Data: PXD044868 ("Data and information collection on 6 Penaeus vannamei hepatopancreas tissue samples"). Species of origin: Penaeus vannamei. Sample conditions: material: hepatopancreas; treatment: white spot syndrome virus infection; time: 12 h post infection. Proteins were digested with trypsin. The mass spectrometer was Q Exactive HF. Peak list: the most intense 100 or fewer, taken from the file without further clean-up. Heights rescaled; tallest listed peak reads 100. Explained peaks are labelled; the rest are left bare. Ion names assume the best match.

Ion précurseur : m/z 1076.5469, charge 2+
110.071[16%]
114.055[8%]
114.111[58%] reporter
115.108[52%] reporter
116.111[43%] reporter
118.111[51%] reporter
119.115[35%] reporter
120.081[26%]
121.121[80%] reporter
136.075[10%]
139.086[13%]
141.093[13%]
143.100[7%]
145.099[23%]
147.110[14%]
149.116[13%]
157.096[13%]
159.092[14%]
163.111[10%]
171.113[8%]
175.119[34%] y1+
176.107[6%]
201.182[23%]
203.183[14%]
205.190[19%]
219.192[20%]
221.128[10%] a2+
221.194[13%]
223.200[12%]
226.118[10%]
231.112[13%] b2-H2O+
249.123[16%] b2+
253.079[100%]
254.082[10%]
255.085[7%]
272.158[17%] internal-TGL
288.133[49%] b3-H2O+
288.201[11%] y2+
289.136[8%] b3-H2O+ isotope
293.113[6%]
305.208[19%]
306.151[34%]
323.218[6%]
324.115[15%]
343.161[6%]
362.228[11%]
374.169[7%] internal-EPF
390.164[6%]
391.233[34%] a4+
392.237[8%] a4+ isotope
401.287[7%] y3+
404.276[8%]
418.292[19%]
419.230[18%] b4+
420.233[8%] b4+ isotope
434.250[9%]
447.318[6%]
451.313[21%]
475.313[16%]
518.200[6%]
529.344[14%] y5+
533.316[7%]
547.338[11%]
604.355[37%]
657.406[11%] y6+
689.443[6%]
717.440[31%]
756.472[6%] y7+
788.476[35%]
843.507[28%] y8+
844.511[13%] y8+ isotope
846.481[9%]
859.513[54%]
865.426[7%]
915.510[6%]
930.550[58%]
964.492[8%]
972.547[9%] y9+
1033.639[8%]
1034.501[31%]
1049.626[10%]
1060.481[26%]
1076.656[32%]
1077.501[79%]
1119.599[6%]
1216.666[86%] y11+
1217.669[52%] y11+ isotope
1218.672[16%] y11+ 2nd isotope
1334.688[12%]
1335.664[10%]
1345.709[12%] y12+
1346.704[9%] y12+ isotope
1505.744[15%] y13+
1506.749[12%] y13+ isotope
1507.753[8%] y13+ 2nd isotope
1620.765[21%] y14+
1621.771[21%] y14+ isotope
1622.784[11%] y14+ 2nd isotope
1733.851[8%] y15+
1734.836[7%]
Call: FTGLIDC(cam)EPFESVQGAILR
Assignment confidence: 99%
Modifications: carbamidomethylation on C7; Elemental formula: C96H150N24O30S; Monoisotopic mass: 2151.0670 Da; Share of listed intensity explained: 45%; Backbone bonds with an ion: 14 of 18; Observed mass: 2151.079 Da; Stretches of unproven order: F1-T2, G3-L4, P9-F10, G15-A16